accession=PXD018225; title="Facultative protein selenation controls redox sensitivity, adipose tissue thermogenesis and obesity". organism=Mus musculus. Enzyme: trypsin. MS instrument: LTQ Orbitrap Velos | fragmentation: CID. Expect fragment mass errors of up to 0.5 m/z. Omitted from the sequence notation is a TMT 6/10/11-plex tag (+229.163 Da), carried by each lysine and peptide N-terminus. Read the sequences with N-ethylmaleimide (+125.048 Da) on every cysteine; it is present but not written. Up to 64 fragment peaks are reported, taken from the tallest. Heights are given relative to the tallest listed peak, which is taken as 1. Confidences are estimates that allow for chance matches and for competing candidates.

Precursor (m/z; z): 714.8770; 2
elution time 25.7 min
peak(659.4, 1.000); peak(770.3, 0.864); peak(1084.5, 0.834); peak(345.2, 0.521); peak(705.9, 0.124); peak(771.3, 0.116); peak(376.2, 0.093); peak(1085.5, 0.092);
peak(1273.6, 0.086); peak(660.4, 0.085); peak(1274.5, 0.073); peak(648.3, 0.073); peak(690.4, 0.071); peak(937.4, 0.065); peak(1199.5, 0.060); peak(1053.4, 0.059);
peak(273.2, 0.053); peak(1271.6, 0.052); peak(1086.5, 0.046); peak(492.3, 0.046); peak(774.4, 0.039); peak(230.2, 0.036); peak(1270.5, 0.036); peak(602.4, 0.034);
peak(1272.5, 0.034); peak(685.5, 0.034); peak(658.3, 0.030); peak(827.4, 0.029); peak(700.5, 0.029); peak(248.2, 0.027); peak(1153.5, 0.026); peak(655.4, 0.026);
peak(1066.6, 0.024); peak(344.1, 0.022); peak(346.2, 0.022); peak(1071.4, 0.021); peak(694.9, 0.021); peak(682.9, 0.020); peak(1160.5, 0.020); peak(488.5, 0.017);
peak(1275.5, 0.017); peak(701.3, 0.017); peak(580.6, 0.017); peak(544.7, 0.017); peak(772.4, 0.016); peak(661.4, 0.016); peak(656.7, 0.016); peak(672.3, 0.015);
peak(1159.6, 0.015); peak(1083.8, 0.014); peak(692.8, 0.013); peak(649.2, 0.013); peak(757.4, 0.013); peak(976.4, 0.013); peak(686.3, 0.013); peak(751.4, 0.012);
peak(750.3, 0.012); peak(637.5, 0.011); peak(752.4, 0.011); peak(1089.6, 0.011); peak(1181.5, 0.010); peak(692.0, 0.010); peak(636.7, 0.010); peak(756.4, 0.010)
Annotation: y1 = 376.2; y3 = 602.4; y4 = 659.4; y5 = 774.4; y6 = 937.4; y7 = 1084.5; b1 = 345.2; b2 = 492.3; b3 = 655.4; b4 = 770.3; b5 = 827.4; b7 = 1053.4; y7-18 = 1066.6; precursor-18^2+ = 705.9; y4 iso1 = 660.4; b4 iso1 = 771.3; y7 iso1 = 1085.5
ID: N[+0.9840]FYDGPEK [0.99]
Mods: deamidation on N1
Elemental formula: C60[13C]8H99N11[15N]2O20
Monoisotopic mass: 1427.7338 Da
Residues the ladder does not order: P6-E7